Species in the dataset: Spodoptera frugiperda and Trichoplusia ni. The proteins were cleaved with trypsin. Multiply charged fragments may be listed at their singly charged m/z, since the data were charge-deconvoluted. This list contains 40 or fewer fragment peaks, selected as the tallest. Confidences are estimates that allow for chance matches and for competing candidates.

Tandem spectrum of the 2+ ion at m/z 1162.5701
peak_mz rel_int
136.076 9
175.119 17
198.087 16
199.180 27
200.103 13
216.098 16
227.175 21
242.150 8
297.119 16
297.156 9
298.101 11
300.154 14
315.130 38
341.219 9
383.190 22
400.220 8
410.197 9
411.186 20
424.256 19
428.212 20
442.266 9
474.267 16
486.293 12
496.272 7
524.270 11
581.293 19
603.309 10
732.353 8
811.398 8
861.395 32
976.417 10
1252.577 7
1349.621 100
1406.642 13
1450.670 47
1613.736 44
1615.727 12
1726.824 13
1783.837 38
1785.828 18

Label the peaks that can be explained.
y_1 175.119; y_4 474.267; y_5 603.309; y_6 732.353; y_7 861.395; y_8 976.417; y_10 1252.577; y_11 1349.621; y_12 1450.670; y_13 1613.736; y_14 1726.824; y_15 1783.837; b_2 200.103; b_3 315.130; b_4 428.212; b_3-H2O 297.119; b_3-NH3 298.101; b_4-NH3 411.186; b_5-NH3 524.270; b_6-NH3 581.293; a_4 400.220; int. LL-CO 199.180; int. LL 227.175; int. ADL 300.154; Imm-Y 136.076

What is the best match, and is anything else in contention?
QADLLGLYTPYLDEEEAVER
Certainty: 99%

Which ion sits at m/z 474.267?
m/z 474.267 is y_4: the last 4 residues (AVER), charge 1+.

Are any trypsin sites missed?
No missed cleavages.

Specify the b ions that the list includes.
b2, b3 and b4.